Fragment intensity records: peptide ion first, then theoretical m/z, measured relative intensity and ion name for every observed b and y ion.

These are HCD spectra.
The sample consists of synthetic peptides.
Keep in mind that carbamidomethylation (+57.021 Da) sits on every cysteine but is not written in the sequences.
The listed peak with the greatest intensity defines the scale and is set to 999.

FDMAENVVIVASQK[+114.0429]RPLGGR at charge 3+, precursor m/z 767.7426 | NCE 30
(175.119 60) [y1]
(263.103 300) [b2]
(394.143 150) [b3]
(465.180 30) [b4]
(499.299 50) [y5]
(556.818 40) [y9++]
(592.336 120) [y10++]
(594.223 40) [b5]
(641.871 150) [y11++]
(698.413 430) [y12++]
(747.947 999) [y13++]
(797.481 320) [y14++]
(807.334 50) [b7]
(854.502 679) [y15++]
(919.024 739) [y16++]
(954.542 749) [y17++]
(1020.063 480) [y18++]
(1077.576 260) [y19++]

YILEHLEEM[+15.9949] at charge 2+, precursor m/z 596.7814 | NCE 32
(166.053 779) [y1]
(277.155 609) [b2]
(295.096 240) [y2]
(390.239 50) [b3]
(424.138 40) [y3]
(519.281 50) [b4]
(537.222 230) [y4]
(656.340 190) [b5]
(674.281 480) [y5]
(769.424 250) [b6]
(803.324 140) [y6]
(916.408 999) [y7]
(1027.510 110) [b8]
(1029.492 120) [y8]

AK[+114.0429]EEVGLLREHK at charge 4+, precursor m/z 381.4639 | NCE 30
(147.113 350) [y1]
(157.595 30) [b2++]
(222.116 20) [b3++]
(284.172 140) [y2]
(314.182 180) [b2]
(341.703 80) [y5++]
(426.756 999) [y7++]
(443.225 130) [b3]
(476.290 470) [y8++]
(540.812 200) [y9++]
(569.315 160) [y4]
(572.267 80) [b4]
(605.333 270) [y10++]
(682.399 260) [y5]
(795.484 50) [y6]
(852.505 330) [y7]
(951.573 80) [y8]

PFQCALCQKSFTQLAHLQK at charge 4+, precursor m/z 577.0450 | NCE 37
(147.113 871) [y1]
(245.128 589) [b2]
(263.161 218) [y4++]
(275.171 448) [y2]
(373.187 845) [b3]
(388.255 628) [y3]
(525.314 819) [y4]
(533.218 448) [b4]
(596.352 999) [y5]
(604.255 871) [b5]
(650.872 115) [y11++]
(709.436 512) [y6]
(717.339 423) [b6]
(734.839 115) [b12++]
(794.917 410) [y13++]
(837.494 141) [y7]
(851.459 243) [y14++]
(855.411 256) [b14++]
(938.542 397) [y8]
(966.993 230) [y16++]
(1005.428 128) [b8]
(1085.610 205) [y9]
(1172.642 346) [y10]
(1300.737 141) [y11]

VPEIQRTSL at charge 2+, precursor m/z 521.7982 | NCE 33
(132.102 20) [y1]
(197.128 60) [b2]
(219.134 30) [y2]
(326.171 50) [b3]
(472.264 999) [y8++]
(476.283 70) [y4]
(604.341 230) [y5]
(717.425 470) [y6]
(846.468 529) [y7]
(943.521 270) [y8]